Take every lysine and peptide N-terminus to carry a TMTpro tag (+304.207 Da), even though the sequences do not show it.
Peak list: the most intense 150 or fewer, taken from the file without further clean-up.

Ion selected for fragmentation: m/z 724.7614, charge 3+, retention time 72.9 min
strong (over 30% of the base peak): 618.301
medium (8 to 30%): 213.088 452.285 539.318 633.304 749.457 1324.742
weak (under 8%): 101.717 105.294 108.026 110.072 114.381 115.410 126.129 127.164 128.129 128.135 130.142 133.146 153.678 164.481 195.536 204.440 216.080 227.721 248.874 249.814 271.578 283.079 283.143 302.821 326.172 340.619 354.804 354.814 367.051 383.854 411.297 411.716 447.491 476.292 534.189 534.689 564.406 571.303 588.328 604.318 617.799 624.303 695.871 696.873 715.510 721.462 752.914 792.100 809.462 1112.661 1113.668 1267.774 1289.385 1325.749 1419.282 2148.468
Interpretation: FSPIVPDLGLQIHYLR (90%)
Formula: C97[13C]7H163N23[15N]2O25
Calculated monoisotopic mass: 2171.2428 Da
Precursor error: +9.0 ppm
Share of listed intensity explained: 29%
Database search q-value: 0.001
From protein: E3 ubiquitin-protein ligase RNF123 (Rnf123, Q5XPI3)
Stretches of unproven order: P3-I4, P6-D7, L8-I12, H13-R16
Ions assigned: 539.318 b2, 749.457 b4, 1324.742 y11, 452.285 b1, 1112.661 y9, 588.328 y4, 1325.749 y11 M+1, 126.129 reporter ion, 721.462 a4, 326.172 internal PDL, 571.303 y4-NH3, 110.072 immonium H, 1113.668 y9 M+1, 128.135 reporter ion, 128.129 reporter ion, 133.146 reporter ion, 130.142 reporter ion

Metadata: The analysed material came from Mus musculus. Sample details: run type: fraction series; material: white adipose tissue; fraction: basic pH reverse phase fraction 12. Proteins were proteolysed with trypsin. Tandem mass spectra were obtained on Q Exactive HF by means of HCD fragmentation.